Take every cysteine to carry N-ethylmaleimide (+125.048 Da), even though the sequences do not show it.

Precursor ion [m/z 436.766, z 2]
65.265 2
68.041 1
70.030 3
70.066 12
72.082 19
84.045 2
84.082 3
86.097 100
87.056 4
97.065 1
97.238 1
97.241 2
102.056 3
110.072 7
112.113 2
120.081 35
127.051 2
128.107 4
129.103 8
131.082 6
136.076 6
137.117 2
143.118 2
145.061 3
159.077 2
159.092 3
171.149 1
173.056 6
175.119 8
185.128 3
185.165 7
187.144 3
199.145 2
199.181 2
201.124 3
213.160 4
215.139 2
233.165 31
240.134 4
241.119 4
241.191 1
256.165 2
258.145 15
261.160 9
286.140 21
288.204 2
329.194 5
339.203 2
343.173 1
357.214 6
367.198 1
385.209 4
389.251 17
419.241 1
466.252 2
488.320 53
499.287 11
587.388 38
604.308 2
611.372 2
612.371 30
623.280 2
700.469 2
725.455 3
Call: N(deam)GLVVTLR
Confidence: 99%
Not ruled out: none
Monoisotopic mass: 871.5127 Da
Backbone bonds with an ion: 6 of 7
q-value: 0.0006
Species: Drosophila melanogaster
Annotated peaks:
* 175.119 = y1
* 288.204 = y2
* 389.251 = y3
* 488.320 = y4
* 587.388 = y5
* 700.469 = y6
* 173.056 = b2
* 286.140 = b3
* 385.209 = b4
* 367.198 = b4-H2O
* 145.061 = a2
* 258.145 = a3
* 357.214 = a4
* 171.149 = internal-VV-CO
* 185.165 = internal-LV-CO
* 187.144 = internal-TL-CO
* 199.145 = internal-VV
* 201.124 = internal-VT
* 213.160 = internal-LV
* 215.139 = internal-TL
* 72.082 = immonium V
* 86.097 = immonium L/I

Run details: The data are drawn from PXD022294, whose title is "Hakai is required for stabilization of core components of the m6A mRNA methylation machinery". The specimen is from Drosophila melanogaster. Sample details: strain: S2R+; material: cells; silac mix: Hakai knockdown (heavy) vs lacZ control knockdown (light), forward. Digestion: trypsin. Which instrument and fragmentation? Q Exactive Plus and HCD.